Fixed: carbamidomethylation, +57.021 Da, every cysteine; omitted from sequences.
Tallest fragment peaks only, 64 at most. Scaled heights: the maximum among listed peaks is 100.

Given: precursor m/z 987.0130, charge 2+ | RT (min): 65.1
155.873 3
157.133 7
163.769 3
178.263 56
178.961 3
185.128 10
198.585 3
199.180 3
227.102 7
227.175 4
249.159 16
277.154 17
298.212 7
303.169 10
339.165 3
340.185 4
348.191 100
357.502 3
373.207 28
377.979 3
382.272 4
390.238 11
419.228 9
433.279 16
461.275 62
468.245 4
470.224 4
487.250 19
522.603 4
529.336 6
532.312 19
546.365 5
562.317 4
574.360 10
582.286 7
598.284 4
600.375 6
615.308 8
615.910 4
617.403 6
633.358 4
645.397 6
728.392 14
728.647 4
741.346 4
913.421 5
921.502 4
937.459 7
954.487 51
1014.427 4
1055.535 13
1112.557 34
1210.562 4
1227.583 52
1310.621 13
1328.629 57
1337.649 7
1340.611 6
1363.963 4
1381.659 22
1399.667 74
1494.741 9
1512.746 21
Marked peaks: 157.133: a2, 185.128: b2, 199.180: internal-LI-CO, 227.102: internal-PE, 227.175: internal-LI, 249.159: internal-LY-CO, 277.154: internal-LY, 298.212: internal-LIA, 340.185: internal-PEL, 348.191: b3, 373.207: y3, 390.238: internal-LYL, 433.279: a4, 461.275: b4, 468.245: internal-PELQ, 470.224: y4-NH3, 487.250: y4, 546.365: a5, 574.360: b5, 582.286: internal-PELQN, 598.284: y5-NH3, 615.308: y5, 617.403: a6, 645.397: b6, 728.392: y6, 937.459: y8-NH3, 954.487: y8, 1055.535: y9, 1112.557: y10, 1210.562: y11-NH3, 1227.583: y11, 1310.621: y12-H2O, 1328.629: y12, 1381.659: y13-H2O, 1399.667: y13, 1494.741: y14-H2O, 1512.746: y14
Best hit: ALYLIATN(+0.98)GTPELQNPEK
Posterior probability: 0.99
Mods: deamidation on N8; Mass error: -2.0 ppm; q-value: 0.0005; Residues the ladder does not order: A1-L2, P11-E12, P16-K18

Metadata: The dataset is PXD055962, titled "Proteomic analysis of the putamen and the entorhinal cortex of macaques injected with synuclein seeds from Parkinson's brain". Putamen and entorhinal cortex patches lysed in RIPA; 5 µg protein short SDS-PAGE, in-gel trypsin digestion, peptide extraction; label-free LC-MS/MS on Orbitrap Fusion Lumos. Recorded for this sample: organism: Papio (baboon). Proteins were subjected to digestion with trypsin. Fragmentation by HCD; spectra measured on Orbitrap Fusion Lumos.